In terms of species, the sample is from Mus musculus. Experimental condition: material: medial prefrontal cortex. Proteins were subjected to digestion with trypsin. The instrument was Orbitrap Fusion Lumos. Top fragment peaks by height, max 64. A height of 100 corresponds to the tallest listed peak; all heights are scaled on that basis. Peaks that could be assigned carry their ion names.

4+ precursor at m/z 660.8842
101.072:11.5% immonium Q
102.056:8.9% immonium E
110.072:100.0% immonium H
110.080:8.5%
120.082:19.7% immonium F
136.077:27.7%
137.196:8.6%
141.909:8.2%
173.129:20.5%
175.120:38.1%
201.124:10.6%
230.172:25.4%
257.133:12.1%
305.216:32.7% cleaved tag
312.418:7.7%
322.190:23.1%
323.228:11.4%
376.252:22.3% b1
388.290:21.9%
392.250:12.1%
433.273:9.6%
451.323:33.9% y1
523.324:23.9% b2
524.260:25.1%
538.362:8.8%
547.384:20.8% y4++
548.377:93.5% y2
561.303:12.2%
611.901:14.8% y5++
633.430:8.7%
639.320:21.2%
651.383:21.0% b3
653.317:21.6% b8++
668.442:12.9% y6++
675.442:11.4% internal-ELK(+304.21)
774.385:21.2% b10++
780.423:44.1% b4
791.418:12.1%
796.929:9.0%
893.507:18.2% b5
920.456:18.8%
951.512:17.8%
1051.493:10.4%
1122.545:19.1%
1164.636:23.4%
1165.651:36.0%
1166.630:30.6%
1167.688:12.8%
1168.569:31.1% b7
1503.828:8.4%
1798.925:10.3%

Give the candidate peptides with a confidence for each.
(+304.21)-AFQELC(+57.02)DHLELK(+304.21)PK(+304.21), probability 0.99